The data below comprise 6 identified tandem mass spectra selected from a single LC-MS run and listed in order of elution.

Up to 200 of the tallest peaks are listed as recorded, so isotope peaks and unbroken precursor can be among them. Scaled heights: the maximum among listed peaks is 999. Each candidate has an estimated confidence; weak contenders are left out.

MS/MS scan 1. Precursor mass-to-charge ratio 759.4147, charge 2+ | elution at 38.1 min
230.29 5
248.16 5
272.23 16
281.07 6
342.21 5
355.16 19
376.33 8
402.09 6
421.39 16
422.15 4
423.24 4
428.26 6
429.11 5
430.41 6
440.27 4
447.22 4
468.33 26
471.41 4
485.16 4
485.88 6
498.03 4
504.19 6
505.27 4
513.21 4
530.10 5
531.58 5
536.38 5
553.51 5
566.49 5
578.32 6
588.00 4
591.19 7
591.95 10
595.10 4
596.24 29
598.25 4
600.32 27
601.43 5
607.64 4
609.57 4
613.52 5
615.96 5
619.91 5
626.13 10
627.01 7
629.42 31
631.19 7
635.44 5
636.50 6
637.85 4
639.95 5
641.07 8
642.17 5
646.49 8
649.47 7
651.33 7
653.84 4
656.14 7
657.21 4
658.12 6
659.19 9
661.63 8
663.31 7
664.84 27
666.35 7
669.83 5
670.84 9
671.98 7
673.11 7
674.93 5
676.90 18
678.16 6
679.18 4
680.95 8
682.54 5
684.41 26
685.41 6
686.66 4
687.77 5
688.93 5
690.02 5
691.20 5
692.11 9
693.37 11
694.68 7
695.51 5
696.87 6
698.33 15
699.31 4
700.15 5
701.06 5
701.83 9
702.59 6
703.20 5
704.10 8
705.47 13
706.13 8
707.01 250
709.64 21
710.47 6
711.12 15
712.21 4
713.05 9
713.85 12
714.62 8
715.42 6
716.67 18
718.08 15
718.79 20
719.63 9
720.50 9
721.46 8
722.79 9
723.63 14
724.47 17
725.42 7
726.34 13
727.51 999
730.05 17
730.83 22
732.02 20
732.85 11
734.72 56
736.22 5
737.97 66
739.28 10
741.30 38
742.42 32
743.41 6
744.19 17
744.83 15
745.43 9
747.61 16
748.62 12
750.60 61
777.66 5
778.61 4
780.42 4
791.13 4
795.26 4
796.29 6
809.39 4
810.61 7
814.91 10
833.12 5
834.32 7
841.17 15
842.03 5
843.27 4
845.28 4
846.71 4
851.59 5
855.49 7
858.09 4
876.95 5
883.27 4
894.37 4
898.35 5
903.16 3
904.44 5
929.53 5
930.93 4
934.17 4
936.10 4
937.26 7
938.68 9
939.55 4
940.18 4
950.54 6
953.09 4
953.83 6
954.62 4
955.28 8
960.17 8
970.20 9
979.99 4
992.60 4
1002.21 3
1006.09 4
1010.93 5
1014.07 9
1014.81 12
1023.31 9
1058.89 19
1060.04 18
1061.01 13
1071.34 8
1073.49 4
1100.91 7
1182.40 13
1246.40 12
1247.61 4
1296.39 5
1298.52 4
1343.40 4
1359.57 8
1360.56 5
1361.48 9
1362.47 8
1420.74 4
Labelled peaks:
629.42 → y3 +K(+229.16)PR
600.32 → y8^2
664.84 → y9^2 +E
750.60 → parent-H2O^2
Shortlist: {"(+42.01)-M(+15.99)EQTEVLK(+229.16)PR": "90%"}
Backbone bonds with an ion: 3 of 9; Protein match: Cysteine dioxygenase type 1 (CDO1, Q16878)

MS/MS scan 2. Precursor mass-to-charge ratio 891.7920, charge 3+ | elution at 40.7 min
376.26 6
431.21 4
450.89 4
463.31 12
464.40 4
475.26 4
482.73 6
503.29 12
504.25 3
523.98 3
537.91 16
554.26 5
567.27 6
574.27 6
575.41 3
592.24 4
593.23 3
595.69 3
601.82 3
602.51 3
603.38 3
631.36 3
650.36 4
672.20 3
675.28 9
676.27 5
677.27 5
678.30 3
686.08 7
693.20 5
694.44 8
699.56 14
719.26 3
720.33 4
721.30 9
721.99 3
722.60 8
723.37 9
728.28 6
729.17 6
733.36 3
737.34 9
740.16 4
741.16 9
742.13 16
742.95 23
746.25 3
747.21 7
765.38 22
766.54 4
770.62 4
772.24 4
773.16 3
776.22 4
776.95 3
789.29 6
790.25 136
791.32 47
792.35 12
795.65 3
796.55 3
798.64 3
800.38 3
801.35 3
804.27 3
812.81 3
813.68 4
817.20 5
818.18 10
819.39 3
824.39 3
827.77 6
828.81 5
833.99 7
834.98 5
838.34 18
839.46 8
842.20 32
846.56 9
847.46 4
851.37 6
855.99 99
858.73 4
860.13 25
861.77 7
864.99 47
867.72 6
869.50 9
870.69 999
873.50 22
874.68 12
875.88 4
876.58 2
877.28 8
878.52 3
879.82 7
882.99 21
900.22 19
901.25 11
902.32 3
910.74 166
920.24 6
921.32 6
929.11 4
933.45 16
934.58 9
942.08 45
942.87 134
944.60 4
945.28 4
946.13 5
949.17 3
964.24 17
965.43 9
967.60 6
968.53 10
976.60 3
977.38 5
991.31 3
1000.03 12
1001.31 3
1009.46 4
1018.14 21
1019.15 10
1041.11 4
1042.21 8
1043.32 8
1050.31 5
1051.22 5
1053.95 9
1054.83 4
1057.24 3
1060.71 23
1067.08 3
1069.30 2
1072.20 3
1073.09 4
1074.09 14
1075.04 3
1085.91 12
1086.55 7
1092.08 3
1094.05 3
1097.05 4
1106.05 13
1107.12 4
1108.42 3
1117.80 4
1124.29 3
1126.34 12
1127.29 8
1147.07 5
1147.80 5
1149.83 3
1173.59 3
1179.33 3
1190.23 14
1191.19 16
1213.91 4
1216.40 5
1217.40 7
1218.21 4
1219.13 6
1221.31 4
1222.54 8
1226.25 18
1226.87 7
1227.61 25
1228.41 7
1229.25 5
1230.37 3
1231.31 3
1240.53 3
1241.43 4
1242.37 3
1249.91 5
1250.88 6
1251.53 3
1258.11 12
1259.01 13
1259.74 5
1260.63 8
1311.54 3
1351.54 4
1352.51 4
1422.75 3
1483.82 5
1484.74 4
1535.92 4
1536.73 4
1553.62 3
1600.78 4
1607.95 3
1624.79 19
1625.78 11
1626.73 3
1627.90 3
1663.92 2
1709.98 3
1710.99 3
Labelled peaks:
942.87 → y15^2
790.25 → b6
791.32 → b6 isotope
Shortlist: {"(+229.16)-SGEATDGARPQALPEPM(+15.99)QESK(+229.16)": "90%"}
Backbone bonds with an ion: 1 of 20; Protein match: Chromogranin-A (CHGA, P10645)

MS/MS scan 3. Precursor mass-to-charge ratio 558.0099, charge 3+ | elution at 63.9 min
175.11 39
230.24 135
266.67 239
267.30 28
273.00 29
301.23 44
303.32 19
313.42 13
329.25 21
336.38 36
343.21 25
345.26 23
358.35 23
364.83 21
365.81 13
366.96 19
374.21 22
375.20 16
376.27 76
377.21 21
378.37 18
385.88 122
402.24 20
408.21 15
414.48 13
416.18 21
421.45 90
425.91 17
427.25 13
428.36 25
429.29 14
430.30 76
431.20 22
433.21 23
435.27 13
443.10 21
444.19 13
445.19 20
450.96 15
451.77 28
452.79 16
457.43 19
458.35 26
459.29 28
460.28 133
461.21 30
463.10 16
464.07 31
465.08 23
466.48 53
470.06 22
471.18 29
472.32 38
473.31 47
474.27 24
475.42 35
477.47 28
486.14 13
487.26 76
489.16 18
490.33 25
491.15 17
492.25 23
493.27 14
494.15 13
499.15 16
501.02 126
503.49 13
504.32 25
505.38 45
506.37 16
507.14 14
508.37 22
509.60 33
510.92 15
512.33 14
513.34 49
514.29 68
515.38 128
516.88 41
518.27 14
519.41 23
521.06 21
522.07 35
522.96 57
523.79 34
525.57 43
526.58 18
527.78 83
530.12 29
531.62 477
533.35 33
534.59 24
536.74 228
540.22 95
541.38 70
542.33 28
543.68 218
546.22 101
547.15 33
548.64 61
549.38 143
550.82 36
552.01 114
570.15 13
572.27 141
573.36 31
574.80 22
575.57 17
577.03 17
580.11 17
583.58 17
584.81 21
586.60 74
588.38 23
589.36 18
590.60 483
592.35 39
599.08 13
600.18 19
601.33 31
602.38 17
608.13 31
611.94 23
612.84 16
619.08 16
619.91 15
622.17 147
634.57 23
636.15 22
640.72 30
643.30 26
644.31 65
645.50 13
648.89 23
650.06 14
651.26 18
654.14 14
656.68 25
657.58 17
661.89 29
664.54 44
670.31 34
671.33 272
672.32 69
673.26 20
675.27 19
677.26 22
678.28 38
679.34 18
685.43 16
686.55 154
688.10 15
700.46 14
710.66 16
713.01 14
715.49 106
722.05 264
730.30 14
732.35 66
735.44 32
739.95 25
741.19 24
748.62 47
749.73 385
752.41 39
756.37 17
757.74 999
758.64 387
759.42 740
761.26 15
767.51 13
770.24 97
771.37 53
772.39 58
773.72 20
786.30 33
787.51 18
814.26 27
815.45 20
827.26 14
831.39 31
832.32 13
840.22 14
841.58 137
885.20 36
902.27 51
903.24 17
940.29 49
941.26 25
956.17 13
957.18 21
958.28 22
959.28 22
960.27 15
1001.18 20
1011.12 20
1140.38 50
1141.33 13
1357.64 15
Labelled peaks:
175.11 → y1 +R
266.67 → y2^2 +K(+229.16)
732.35 → y4 +AE
831.39 → y5 +V
622.17 → y10^2
686.55 → y11^2 +E
301.23 → b1 +(+229.16)-A
430.30 → b2 +E
572.27 → b4 +AA
671.33 → b5 +V
770.24 → b6 +V
385.88 → b6^2
841.58 → b7 +A
421.45 → b7^2
749.73 → b11^2
515.38 → y2-NH3
715.49 → y4-NH3
501.02 → b3 or y7^2
552.01 → parent-H2O^3
431.20 → b2 isotope
573.36 → b4 isotope
672.32 → b5 isotope
771.37 → b6 isotope
832.32 → y5 isotope
Shortlist: {"(+229.16)-AEAAVVAVAEK(+229.16)R": "99%"}
Backbone bonds with an ion: 9 of 11; Protein match: Selenoprotein H (SELENOH, Q8IZQ5)

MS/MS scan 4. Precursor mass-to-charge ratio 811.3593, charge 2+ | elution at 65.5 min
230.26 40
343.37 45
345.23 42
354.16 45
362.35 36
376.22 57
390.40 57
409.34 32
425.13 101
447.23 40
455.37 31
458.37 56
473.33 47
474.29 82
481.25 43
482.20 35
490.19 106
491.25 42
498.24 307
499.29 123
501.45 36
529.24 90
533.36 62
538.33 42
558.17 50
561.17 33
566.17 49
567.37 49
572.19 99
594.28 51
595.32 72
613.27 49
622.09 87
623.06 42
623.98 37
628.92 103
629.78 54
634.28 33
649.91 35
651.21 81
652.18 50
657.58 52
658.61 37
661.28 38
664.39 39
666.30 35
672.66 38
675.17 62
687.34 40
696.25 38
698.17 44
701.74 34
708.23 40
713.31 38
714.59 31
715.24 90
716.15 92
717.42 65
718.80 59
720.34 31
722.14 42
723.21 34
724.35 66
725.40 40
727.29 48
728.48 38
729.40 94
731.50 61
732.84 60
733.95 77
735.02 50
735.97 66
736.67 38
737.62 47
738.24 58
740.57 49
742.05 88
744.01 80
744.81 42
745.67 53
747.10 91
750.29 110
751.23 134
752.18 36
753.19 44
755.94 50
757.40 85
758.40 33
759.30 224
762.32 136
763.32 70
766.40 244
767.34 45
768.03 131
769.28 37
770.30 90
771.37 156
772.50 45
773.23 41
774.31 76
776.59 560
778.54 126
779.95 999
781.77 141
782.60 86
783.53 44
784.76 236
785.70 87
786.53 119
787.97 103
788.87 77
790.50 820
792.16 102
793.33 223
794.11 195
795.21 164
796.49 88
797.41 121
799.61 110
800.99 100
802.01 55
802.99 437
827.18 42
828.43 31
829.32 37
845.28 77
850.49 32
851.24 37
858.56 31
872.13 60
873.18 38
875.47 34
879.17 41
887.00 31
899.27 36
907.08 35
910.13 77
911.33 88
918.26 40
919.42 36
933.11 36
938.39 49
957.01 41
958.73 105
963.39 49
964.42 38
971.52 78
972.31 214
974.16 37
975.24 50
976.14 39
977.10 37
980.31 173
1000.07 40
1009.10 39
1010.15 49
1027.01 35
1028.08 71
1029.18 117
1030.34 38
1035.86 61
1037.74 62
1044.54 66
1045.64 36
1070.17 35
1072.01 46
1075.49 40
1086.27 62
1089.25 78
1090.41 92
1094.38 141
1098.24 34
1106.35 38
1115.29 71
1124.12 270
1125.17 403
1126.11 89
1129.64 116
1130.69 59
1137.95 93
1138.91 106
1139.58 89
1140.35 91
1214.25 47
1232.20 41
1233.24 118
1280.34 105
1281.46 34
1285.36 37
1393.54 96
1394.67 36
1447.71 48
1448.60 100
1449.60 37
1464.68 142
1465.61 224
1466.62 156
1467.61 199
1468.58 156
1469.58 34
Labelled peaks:
498.24 → y3 +C(+57.02)YR
613.27 → y4 +D
447.23 → b2 +(+229.16)-C(+57.02)G
594.28 → b3 +F
651.21 → b4 +G
750.29 → b5 +V
1447.71 → b10
499.29 → y3 isotope
Shortlist: {"(+229.16)-C(+57.02)GFGVC(+57.02)VDC(+57.02)YR": "90%"}
Backbone bonds with an ion: 7 of 10; Protein match: Lysine-specific demethylase 3A (KDM3A, Q9Y4C1)

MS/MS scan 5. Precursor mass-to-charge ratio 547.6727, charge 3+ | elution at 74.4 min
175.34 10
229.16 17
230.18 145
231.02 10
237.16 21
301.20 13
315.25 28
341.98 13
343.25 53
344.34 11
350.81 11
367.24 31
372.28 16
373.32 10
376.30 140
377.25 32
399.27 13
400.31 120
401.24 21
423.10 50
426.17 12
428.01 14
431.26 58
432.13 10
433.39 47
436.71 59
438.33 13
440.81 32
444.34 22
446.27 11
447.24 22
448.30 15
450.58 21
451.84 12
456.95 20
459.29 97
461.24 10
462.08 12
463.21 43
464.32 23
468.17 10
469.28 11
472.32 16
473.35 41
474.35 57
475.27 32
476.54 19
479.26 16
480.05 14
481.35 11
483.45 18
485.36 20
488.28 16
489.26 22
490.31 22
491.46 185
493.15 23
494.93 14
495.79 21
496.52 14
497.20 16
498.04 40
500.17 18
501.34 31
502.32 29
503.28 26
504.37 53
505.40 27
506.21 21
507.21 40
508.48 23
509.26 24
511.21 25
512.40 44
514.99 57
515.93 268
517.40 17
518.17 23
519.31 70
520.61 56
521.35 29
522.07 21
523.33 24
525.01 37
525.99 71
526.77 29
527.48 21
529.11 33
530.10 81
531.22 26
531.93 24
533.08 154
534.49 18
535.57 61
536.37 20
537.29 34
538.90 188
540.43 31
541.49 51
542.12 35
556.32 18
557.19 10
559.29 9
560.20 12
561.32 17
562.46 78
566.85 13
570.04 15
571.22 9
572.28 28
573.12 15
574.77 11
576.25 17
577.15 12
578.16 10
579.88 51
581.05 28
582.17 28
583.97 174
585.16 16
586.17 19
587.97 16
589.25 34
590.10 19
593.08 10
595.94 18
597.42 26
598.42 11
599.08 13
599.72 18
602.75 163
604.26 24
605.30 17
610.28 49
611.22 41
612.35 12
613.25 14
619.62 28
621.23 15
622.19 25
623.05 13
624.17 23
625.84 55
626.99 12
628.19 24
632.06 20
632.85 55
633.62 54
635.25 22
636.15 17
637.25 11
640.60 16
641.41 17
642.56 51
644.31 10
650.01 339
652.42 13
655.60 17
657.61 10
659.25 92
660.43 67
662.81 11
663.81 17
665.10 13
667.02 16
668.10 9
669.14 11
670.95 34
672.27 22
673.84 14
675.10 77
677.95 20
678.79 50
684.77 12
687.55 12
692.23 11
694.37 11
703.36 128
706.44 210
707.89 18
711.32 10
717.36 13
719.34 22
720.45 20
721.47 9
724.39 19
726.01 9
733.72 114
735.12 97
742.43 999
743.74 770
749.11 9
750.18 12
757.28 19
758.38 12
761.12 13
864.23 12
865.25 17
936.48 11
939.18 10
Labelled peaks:
376.30 → y1 +K(+229.16)
733.72 → y2 +K(+229.16)
491.46 → y4^2 +TF
650.01 → y7^2 +MGE
343.25 → b1 +(+229.16)-I
474.35 → b2 +M
377.25 → y1 isotope
Shortlist: {"(+229.16)-IMGETFK(+229.16)K(+229.16)": "98%"}
Backbone bonds with an ion: 5 of 7; Protein match: Probable E3 ubiquitin-protein ligase HECTD4 (HECTD4, Q9Y4D8)

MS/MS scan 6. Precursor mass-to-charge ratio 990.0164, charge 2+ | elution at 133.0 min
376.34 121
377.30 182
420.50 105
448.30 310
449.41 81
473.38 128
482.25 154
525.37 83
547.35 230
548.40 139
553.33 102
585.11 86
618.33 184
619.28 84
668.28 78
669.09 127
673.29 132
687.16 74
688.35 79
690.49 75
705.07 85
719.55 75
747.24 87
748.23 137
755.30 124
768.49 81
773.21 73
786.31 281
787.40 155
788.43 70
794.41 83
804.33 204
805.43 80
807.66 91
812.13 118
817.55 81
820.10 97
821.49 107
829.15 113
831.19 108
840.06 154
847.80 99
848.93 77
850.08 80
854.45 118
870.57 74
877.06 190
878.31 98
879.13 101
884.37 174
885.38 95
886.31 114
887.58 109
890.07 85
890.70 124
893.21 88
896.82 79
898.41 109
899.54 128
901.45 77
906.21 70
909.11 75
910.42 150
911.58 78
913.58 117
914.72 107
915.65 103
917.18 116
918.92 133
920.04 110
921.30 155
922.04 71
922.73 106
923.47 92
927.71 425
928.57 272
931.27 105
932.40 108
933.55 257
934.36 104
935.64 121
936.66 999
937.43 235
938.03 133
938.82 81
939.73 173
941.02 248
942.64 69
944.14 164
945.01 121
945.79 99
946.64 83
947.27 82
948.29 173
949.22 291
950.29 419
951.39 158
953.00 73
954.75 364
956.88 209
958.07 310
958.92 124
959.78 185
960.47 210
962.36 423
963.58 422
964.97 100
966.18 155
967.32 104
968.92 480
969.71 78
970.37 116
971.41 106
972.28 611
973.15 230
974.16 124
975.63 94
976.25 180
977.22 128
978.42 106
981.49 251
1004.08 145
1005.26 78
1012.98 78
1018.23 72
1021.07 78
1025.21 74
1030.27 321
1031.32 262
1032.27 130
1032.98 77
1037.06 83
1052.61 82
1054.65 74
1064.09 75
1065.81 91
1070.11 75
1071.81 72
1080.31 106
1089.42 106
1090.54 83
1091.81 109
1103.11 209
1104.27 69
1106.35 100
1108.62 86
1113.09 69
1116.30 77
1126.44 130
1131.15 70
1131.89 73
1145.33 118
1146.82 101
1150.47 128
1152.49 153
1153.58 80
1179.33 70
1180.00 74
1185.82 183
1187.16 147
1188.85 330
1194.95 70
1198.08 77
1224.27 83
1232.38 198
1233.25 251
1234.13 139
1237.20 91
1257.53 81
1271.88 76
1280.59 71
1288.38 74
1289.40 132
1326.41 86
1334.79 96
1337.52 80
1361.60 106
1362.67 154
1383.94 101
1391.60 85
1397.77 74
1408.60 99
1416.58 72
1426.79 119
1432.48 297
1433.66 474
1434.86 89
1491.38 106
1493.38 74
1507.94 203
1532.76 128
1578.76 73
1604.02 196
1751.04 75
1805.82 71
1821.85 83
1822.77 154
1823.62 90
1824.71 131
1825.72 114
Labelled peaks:
1030.27 → y9
1145.33 → y10 +D
1232.38 → y11 +S
1361.60 → y12 +E
1432.48 → y13 +A
448.30 → b2 +(+229.16)-FA
547.35 → b3 +V
618.33 → b4 +A
747.24 → b5 +E
949.22 → b7 +SD
931.27 → b7-H2O
921.30 → a7
449.41 → b2 isotope
619.28 → b4 isotope
1031.32 → y9 isotope
Shortlist: {"(+229.16)-FAVAESDC(+57.02)NLAVALNR": "90%"}
Backbone bonds with an ion: 6 of 15; Protein match: RNA polymerase II-associated protein 3 (RPAP3, Q9H6T3)

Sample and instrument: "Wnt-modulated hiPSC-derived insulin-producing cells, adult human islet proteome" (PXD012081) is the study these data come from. The sample comes from Homo sapiens. Sample conditions: run type: fraction series; material: hiPSC-derived pancreatic endocrine cells and adult pancreatic islets (mixed in TMT pool); extract: basic pH reversed-phase peptide fraction. Proteins were subjected to digestion with trypsin. Recorded with CID fragmentation (instrument: Orbitrap Fusion). The fragment scans are low resolution (about ±0.5 m/z).